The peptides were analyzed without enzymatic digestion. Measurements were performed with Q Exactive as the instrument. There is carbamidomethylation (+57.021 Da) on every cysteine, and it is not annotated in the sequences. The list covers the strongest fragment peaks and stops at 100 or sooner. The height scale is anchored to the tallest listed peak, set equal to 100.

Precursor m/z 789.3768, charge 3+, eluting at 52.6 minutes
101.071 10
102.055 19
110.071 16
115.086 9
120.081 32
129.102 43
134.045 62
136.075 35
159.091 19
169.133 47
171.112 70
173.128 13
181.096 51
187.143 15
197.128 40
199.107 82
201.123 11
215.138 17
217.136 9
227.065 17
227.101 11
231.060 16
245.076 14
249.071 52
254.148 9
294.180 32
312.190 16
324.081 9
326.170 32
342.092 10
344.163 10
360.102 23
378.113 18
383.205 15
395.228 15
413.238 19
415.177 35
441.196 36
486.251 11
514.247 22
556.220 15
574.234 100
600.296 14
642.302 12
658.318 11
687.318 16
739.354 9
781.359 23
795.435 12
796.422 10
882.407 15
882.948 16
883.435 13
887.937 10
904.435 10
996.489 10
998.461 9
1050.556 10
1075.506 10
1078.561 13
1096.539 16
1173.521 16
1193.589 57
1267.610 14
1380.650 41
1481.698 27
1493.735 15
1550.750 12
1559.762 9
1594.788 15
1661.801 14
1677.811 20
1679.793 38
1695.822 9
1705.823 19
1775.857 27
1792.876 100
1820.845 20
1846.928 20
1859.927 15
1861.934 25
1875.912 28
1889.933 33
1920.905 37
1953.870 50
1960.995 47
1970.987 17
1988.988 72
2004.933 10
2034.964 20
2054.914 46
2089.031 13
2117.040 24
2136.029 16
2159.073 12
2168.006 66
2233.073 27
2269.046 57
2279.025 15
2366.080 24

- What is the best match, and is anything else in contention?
  PTITPREPWDGKDGELPVEDD
P(correct): 99%

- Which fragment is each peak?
  - y1, 134.045
- y2, 249.071
- y3, 378.113
- y5, 574.234
- y6, 687.318
- y11, 1173.521
- y17, 1953.870
- y18, 2054.914
- y19, 2168.006
- y20, 2269.046
- b2, 199.107
- b3, 312.190
- b4, 413.238
- b7, 795.435
- b9, 1078.561
- b10, 1193.589
- b13, 1493.735
- b14, 1550.750
- b15, 1679.793
- b16, 1792.876
- b17, 1889.933
- b18, 1988.988
- b20, 2233.073
- y2-H2O, 231.060
- y3-H2O, 360.102
- y5-H2O, 556.220
- y19-H2O²⁺, 1075.506
- b2-H2O, 181.096
- b3-H2O, 294.180
- b4-H2O, 395.228
- b15-H2O, 1661.801
- b16-NH3, 1775.857
- b16-H2O²⁺, 887.937
- b18-H2O, 1970.987
- a2, 171.112
- a17, 1861.934
- a18, 1960.995
- internal PV-CO, 169.133
- internal TI-CO, 187.143
- internal PV, 197.128
- internal TI, 215.138
- internal ED-H2O, 227.065
- internal EP, 227.101
- internal ED, 245.076
- internal PVE, 326.170
- internal PRE, 383.205
- internal DGEL, 415.177
- internal PVED, 441.196
- internal PREPWD, 781.359
- immonium E, 102.055
- immonium W, 159.091